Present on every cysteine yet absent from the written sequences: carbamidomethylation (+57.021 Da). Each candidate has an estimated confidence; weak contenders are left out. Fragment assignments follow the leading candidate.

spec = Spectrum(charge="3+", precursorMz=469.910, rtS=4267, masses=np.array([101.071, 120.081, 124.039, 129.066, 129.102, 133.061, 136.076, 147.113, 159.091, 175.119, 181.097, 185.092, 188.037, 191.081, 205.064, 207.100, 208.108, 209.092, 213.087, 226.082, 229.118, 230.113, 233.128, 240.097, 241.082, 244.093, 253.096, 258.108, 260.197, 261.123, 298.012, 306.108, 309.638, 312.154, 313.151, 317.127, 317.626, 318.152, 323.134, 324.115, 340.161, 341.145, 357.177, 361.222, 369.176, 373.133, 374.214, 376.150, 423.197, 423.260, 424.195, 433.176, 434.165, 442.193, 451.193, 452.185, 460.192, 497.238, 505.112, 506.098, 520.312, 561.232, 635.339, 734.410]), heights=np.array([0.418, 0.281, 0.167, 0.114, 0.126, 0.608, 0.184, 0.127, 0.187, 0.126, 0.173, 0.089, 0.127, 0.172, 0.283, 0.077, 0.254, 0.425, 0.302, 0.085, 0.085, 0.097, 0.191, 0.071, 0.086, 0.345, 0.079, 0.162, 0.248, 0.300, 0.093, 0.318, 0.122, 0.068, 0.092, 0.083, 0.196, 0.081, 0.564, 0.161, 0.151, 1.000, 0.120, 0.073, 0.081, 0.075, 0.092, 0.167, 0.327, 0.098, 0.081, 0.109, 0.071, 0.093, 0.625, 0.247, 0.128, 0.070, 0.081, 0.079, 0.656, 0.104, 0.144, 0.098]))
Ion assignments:
immonium Q: 101.071
y1-18: 129.102
immonium Y: 136.076
y1: 147.113
b2: 205.064
y2: 260.197
b4-64: 369.176
y3: 423.260
b4: 433.176
b5-64: 497.238
y4: 520.312
b5: 561.232
y5: 635.339
y6: 734.410
Likeliest peptide: GM[Oxidation]LDQIVDPYLK
Confidence: 0.99
Formula: C63H102N14O20S; Theoretical neutral mass: 1406.7116 Da; Share of listed intensity explained: 22%; Measured neutral mass: 1406.708 Da; Residues whose order the peaks leave open: G1-M2, L3-D4

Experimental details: Proteins were cut into peptides with trypsin. Setup: Q Exactive HF, HCD.